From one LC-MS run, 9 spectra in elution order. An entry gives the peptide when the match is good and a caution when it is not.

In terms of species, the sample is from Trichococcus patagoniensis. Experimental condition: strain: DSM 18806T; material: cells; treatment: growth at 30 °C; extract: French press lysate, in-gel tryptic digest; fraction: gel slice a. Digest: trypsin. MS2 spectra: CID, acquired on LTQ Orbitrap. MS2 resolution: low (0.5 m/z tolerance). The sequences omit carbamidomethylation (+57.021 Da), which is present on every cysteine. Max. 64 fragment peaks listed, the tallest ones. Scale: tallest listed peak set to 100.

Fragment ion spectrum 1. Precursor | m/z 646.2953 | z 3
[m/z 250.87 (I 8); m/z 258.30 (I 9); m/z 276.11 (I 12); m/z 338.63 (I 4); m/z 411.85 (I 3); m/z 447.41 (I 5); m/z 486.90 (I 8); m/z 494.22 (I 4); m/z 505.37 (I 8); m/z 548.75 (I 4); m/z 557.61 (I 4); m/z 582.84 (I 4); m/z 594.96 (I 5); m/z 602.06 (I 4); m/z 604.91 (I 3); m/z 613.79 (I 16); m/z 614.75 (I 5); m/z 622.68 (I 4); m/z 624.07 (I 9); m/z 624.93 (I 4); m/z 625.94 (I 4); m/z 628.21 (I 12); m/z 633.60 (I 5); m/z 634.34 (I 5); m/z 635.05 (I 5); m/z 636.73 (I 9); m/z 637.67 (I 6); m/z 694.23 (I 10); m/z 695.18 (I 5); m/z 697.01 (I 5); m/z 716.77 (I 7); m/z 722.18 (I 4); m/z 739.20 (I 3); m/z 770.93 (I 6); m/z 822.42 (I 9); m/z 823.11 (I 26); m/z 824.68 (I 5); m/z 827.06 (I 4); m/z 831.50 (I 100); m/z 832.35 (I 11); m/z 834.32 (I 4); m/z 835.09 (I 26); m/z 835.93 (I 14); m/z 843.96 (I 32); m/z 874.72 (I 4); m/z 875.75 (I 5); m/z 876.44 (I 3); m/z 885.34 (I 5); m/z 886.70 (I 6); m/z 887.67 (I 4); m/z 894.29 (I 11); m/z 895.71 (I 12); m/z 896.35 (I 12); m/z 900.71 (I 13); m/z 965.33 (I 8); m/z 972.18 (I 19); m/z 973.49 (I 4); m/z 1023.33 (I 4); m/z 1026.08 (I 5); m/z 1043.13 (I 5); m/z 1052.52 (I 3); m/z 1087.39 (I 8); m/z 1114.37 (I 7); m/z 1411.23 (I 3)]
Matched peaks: y2 +EK at 276.11, y7 at 885.34, y8 +S at 972.18, y8 2+ at 486.90, y10 +AA at 1114.37, y10 2+ at 557.61, y13 2+ +TVE at 722.18, y15 2+ +QD at 843.96, y16 2+ +I at 900.71, b2 +HI at 250.87, b4 +QD at 494.22, b6 +TV at 694.23, b7 +E at 823.11, b8 +A at 894.29, b9 +A at 965.33, b10 +S at 1052.52, b13 2+ +NEH at 716.77, b15 2+ +ND at 831.50, b16 2+ +E at 895.71, y5-H2O at 624.07, b15-H2O 2+ at 822.42, y15-H2O 2+ or y15-NH3 2+ at 835.09, y5-H2O isotope at 624.93, b6 isotope at 695.18
Match: HIQDTVEAASNEHNDEK (confidence 99%)
Formula: C78H121N25O33
Precursor neutral mass: 1935.864 Da
Residues whose order the peaks leave open: Q3-D4, T5-V6, N11-H13, N14-D15

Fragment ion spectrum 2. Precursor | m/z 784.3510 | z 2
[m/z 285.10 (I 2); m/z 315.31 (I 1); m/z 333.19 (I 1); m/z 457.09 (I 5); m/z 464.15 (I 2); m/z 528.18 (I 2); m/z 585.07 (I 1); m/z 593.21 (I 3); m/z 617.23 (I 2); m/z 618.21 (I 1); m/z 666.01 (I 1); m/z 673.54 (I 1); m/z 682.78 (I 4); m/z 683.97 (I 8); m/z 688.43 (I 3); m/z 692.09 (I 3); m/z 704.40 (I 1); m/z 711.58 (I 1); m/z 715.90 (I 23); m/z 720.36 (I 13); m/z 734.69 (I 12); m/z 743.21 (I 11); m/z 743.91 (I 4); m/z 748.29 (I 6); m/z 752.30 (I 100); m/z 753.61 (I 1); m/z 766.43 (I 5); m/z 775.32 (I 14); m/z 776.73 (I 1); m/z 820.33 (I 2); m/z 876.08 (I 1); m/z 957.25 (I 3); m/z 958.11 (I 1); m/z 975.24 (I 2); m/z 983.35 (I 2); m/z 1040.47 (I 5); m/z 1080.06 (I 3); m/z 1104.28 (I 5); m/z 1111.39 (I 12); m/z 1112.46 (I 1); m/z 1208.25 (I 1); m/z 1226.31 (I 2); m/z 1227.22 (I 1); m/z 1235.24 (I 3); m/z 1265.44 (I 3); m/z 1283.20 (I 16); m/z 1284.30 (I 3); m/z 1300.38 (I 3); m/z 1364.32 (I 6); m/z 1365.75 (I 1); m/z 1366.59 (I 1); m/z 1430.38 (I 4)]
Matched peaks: y4 at 464.15, y5 +E at 593.21, y6 +V at 692.09, y7 +K at 820.33, y9 +GY at 1040.47, y10 +A at 1111.39, y11 +D at 1226.31, y12 +G at 1283.20, y13 +M[Oxidation] at 1430.38, y13 2+ at 715.90, b2 +HM[Oxidation] at 285.10, b4 +GD at 457.09, b5 +A at 528.18, b7 +GY at 748.29, b9 +KV at 975.24, b10 +E at 1104.28, b11 +M at 1235.24, b12 +E at 1364.32, b12 2+ at 682.78, y12-H2O at 1265.44, b9-H2O at 957.25, p-H2O 2+ at 775.32, y10 isotope at 1112.46, y11 isotope at 1227.22, y12 isotope at 1284.30
Match: HM[Oxidation]GDAGYKVEMEGK (confidence 99%)
Formula: C65H102N18O23S2
Precursor neutral mass: 1566.687 Da
Residues whose order the peaks leave open: G6-Y7, G13-K14

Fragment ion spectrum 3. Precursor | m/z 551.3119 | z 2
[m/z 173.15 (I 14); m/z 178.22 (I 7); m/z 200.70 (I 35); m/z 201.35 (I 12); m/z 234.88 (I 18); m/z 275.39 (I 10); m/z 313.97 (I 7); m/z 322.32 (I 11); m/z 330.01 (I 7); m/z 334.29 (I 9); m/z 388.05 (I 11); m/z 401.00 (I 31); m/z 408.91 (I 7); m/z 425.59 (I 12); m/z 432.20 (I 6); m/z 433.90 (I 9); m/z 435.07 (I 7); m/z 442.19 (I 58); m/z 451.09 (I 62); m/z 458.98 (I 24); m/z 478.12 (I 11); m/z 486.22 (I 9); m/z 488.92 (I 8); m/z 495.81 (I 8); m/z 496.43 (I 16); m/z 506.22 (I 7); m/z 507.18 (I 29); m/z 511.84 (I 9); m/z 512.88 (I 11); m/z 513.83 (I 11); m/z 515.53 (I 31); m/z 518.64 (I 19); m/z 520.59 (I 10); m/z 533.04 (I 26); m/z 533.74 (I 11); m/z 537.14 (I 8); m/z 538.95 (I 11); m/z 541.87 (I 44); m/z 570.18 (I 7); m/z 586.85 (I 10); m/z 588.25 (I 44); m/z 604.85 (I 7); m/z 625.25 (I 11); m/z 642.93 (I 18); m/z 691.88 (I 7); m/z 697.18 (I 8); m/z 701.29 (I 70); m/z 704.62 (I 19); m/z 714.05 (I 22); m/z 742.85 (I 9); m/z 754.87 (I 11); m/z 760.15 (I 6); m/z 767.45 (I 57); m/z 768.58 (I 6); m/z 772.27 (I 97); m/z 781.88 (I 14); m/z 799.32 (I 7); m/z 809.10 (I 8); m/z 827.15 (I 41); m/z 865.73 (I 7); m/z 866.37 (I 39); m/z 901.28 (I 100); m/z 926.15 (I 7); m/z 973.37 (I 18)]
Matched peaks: y3 +LKK at 388.05, y4 +A at 458.98, y5 +E at 588.25, y6 +I at 701.29, y7 +A at 772.27, y8 +E at 901.28, y8 2+ at 451.09, y9 2+ +E at 515.53, b2 +AE at 200.70, b3 +E at 330.01, b4 +A at 401.00, b6 +IE at 642.93, b7 +A at 714.05, b8 +L at 827.15, b9 2+ +K at 478.12, y5-H2O at 570.18, b8-H2O at 809.10, a8 at 799.32, p-H2O 2+ at 541.87
Match: AEEAIEALKK (confidence 99%)
Formula: C48H84N12O17
Precursor neutral mass: 1100.609 Da
Residues whose order the peaks leave open: none

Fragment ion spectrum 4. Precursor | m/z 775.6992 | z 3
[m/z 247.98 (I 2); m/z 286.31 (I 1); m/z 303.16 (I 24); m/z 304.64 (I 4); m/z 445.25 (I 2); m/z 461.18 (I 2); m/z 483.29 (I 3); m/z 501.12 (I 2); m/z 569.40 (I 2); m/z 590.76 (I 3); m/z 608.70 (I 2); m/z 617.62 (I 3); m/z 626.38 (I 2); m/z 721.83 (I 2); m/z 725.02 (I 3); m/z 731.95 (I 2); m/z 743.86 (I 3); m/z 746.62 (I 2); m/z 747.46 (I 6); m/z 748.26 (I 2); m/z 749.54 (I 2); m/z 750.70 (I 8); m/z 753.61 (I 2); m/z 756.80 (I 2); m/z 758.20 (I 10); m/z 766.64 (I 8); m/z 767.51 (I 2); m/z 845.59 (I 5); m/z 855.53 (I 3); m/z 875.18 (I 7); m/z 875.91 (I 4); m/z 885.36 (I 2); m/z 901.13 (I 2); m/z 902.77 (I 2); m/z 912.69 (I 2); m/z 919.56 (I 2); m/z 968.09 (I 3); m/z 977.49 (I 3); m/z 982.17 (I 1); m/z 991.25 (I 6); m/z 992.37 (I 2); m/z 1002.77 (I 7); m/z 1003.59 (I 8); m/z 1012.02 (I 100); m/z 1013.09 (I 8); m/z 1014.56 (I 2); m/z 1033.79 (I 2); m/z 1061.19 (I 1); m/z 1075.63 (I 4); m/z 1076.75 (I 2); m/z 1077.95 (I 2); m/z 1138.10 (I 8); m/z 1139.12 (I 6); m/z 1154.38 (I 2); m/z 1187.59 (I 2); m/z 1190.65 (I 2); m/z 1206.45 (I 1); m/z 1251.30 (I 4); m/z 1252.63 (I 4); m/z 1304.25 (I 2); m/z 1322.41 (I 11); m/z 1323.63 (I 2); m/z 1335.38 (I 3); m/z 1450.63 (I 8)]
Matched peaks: y2 +QR at 303.16, y7 at 875.18, y14 2+ at 875.91, b9 at 991.25, b10 +F at 1138.10, b11 +L at 1251.30, b12 +A at 1322.41, b13 +Q at 1450.63, b18 2+ at 1012.02, b9 isotope at 992.37, b10 isotope at 1139.12
Match: ATAESDREMFLAQKEEADQR (confidence 99%)
Formula: C95H153N29O37S
Precursor neutral mass: 2324.076 Da
Residues whose order the peaks leave open: A1-D6, R7-M9, K14-D18, Q19-R20

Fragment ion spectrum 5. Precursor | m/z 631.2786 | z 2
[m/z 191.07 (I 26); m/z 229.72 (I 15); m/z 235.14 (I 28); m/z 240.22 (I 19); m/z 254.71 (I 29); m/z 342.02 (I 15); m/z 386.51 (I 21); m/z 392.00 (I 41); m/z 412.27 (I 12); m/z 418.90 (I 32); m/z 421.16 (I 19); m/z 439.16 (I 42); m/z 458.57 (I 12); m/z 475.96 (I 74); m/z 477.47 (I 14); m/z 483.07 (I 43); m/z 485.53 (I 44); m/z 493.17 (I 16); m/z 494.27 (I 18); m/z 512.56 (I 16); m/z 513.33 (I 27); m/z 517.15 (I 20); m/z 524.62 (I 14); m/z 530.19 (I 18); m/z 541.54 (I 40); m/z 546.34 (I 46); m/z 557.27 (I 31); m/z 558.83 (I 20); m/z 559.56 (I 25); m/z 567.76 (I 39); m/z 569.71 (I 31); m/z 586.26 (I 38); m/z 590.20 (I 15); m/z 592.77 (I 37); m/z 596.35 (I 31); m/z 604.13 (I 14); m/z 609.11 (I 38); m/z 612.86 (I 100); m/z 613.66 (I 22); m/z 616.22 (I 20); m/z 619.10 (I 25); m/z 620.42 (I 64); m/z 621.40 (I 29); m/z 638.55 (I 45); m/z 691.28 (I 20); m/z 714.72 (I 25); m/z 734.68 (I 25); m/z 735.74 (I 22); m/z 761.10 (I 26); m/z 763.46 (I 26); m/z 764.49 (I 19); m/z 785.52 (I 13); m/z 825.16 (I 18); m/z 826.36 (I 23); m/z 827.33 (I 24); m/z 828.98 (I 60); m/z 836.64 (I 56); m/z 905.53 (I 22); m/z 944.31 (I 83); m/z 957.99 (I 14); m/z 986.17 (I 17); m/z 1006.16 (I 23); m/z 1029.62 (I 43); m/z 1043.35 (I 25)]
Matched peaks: y4 at 494.27, y8 at 944.31, y9 +V at 1043.35, y7-NH3 at 826.36, b5-H2O at 530.19, a2 at 191.07
Match: SMVTEYGMSEK (confidence 99%)
Formula: C52H84N12O20S2
Precursor neutral mass: 1260.543 Da
Residues whose order the peaks leave open: S1-M2, T4-G7, M8-K11

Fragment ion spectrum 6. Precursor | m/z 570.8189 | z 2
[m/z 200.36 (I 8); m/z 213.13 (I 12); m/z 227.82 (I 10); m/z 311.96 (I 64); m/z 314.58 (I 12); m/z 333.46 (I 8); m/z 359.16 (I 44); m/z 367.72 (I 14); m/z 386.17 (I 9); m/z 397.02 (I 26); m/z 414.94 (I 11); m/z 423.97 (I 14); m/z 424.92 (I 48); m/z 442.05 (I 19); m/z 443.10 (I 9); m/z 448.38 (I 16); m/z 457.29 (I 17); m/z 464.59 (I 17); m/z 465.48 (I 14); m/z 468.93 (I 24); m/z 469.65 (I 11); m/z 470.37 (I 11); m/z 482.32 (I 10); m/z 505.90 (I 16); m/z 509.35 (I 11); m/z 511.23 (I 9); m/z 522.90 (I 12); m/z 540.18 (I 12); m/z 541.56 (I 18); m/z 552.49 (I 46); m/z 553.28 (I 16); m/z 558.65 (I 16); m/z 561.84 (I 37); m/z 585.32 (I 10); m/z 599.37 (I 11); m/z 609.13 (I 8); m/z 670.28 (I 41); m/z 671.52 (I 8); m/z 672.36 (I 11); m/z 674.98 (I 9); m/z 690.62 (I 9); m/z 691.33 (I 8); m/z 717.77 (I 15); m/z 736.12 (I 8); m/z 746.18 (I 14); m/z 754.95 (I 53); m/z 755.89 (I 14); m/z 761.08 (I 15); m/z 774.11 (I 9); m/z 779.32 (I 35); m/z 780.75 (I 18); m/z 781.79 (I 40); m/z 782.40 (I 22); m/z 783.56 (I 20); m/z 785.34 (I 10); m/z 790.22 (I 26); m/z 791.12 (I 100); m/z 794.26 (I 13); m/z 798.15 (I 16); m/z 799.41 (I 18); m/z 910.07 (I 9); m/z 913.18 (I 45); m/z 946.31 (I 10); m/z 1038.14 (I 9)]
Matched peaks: y6 at 672.36, y7 +L at 785.34, y8 +Q at 913.18, y8 2+ at 457.29, b5 at 540.18, p-H2O 2+ at 561.84
Match: NIQLAPEVEK (confidence 90%)
Formula: C50H85N13O17
Precursor neutral mass: 1139.623 Da
Residues whose order the peaks leave open: N1-I2, P6-K10

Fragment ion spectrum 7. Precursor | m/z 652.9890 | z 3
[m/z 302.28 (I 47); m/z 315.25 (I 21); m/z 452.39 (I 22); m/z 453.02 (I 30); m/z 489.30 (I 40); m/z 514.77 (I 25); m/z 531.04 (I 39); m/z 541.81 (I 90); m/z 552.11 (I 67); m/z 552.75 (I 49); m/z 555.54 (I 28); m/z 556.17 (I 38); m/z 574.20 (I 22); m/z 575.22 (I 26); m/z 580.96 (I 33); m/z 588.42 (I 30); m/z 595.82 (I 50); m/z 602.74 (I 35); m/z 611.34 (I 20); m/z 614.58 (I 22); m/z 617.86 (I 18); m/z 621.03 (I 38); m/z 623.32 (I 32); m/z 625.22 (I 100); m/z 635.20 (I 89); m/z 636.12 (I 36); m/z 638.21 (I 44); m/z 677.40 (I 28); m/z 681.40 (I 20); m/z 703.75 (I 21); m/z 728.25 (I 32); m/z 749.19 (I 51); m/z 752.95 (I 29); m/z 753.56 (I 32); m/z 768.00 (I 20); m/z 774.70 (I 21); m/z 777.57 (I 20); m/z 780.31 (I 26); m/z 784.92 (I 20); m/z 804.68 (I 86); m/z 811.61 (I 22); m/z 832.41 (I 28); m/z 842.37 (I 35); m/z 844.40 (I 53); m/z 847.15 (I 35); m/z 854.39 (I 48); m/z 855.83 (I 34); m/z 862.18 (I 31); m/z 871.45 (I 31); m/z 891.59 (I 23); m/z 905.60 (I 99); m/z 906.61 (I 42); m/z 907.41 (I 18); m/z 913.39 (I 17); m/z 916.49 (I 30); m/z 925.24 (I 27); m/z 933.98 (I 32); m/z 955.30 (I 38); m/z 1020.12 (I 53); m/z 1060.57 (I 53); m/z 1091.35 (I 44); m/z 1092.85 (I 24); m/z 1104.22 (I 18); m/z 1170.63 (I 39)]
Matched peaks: y6 at 638.21, y8 +TD at 854.39, y9 +A at 925.24, y17 2+ at 804.68, y19 2+ +M[Oxidation]A at 913.39, b6 at 621.03, b8 +AG at 749.19, b9 +I at 862.18, b12 2+ +GLA at 552.11, b13 2+ +T at 602.74, b15 2+ +DS at 703.75, b16 2+ +M[Oxidation] at 777.57
Match: MM[Oxidation]ATGIAGIGLATDSM[Oxidation]SAVK (confidence 65%) / M[Oxidation]MATGIAGIGLATDSM[Oxidation]SAVK (confidence 20%)
The doubt is over which residue is modified.
Precursor neutral mass: 1955.945 Da

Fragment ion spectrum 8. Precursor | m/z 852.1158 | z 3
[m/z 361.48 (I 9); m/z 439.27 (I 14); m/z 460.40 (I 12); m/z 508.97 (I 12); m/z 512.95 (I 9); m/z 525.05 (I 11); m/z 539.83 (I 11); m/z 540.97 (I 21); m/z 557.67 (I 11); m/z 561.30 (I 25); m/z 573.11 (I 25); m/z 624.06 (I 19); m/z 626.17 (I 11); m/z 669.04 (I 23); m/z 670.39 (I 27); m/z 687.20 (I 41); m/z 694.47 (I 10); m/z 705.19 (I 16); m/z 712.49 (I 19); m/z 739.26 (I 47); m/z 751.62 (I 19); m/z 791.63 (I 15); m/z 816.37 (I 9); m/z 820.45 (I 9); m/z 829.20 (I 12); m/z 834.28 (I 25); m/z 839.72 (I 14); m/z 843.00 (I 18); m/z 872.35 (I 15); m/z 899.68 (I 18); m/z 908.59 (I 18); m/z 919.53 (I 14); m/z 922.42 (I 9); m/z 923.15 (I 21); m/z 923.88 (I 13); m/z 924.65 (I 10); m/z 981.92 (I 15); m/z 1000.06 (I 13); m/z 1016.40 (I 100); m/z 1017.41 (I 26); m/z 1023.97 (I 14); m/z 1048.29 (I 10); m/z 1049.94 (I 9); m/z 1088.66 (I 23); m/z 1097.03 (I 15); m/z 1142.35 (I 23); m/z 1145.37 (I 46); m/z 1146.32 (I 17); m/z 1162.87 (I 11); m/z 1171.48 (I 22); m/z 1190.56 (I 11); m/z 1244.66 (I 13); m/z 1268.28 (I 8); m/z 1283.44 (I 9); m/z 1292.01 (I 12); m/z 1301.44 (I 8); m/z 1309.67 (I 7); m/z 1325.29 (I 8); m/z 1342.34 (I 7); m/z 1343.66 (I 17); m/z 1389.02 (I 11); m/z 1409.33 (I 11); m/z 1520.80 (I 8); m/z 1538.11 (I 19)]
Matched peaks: y4 at 561.30, y7 +QTE at 919.53, y8 +P at 1016.40, y9 +E at 1145.37, y10 +V at 1244.66, y11 +G at 1301.44, y16 2+ at 908.59, y19 2+ +VAL at 1049.94, y22 2+ +DGA at 1171.48, b7 at 626.17, b8 +L at 739.26, b15 2+ at 705.19, b21 2+ at 1048.29, b23 2+ +VW at 1190.56, y11-H2O at 1283.44, b16-H2O at 1520.80, b19-H2O 2+ at 923.88, b22-H2O 2+ at 1088.66, y7 2+ or y3 at 460.40, y8 isotope at 1017.41, y9 isotope at 1146.32
Match: VLDGAVALLDAQSGVEPQTETVWR (confidence 99%)
Formula: C112H180N30O38
Precursor neutral mass: 2553.326 Da
Residues whose order the peaks leave open: V1-L2, D3-A5, V6-A7, L9-S13, Q18-E20, V22-W23

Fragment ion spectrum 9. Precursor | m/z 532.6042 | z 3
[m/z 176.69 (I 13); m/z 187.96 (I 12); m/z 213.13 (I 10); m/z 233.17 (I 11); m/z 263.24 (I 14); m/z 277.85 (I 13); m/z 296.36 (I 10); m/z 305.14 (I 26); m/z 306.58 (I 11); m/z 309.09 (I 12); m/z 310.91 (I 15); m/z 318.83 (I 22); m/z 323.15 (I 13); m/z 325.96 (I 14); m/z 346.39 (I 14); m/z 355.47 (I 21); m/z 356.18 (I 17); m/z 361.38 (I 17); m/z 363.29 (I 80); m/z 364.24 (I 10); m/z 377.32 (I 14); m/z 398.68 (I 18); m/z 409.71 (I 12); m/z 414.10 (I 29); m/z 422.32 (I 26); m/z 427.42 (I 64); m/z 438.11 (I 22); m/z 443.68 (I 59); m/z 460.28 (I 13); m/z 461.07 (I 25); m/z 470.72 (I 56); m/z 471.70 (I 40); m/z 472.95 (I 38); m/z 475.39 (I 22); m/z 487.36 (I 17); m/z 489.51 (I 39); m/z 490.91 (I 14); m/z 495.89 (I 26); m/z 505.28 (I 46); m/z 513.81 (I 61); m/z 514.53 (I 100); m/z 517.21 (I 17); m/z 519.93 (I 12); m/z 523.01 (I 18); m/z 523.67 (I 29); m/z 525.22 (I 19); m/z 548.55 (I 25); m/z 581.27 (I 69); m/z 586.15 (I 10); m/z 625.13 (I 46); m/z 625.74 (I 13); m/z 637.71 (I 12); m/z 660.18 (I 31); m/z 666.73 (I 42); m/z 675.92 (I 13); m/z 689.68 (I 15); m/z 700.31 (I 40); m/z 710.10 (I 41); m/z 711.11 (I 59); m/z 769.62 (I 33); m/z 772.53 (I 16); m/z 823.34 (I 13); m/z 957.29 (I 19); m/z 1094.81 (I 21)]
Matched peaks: y5 at 710.10, y6 +L at 823.34, y10 2+ at 625.13, b6 at 660.18, b8 2+ +LL at 443.68, b10 2+ +QM[Oxidation] at 581.27, b11 2+ +L at 637.71, b12 2+ +F at 711.11, y2-NH3 at 305.14
Match: AQM[Oxidation]PDTLLQM[Oxidation]LFR (confidence 90%)
Formula: C69H114N18O21S2
Precursor neutral mass: 1594.791 Da
Residues whose order the peaks leave open: A1-M3, P4-T6, Q9-M10